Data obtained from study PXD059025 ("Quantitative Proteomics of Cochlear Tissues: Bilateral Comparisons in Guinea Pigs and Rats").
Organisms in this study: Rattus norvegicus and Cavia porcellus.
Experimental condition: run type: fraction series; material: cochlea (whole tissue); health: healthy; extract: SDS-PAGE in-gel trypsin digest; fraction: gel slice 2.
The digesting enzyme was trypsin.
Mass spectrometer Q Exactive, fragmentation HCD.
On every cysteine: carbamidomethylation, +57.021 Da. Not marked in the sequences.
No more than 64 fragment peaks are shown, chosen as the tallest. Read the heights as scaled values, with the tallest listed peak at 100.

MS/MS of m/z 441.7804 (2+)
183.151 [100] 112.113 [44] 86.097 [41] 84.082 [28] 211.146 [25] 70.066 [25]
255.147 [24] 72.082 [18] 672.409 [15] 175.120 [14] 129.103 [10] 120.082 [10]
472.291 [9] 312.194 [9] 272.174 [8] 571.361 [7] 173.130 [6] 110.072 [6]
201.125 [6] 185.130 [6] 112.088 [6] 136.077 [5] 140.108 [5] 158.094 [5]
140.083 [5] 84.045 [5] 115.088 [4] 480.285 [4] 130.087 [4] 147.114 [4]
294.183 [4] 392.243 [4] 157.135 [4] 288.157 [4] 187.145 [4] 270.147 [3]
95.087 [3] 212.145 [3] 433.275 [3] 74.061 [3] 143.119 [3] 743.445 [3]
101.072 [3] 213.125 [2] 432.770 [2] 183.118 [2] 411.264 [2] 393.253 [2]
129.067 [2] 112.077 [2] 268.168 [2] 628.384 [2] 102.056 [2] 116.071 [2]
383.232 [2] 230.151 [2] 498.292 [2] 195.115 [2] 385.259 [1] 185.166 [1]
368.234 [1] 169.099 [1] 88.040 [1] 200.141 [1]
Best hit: SLIPSIPR
Estimated probability: 0.95
Modifications: none
Monoisotopic mass: 881.5335 Da
Precursor mass error: +14.5 ppm
Explained intensity: 30%
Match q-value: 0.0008
From protein: non-specific serine/threonine protein kinase (ULK2, H0VG05)
Residues: 231-238
Organism: Cavia porcellus
Observed mass: 881.546 Da
Ions assigned: [(175.120, "y(1)"), (272.174, "y(2)"), (385.259, "y(3)"), (472.291, "y(4)"), (201.125, "b(2)"), (411.264, "b(4)"), (498.292, "b(5)"), (158.094, "y(1)-NH3"), (255.147, "y(2)-NH3"), (368.234, "y(3)-NH3"), (393.253, "b(4)-H2O"), (480.285, "b(5)-H2O"), (173.130, "a(2)"), (432.770, "prec-H2O 2+"), (70.066, "imm(P)"), (86.097, "imm(L/I)"), (112.088, "imm(R-NH3)")]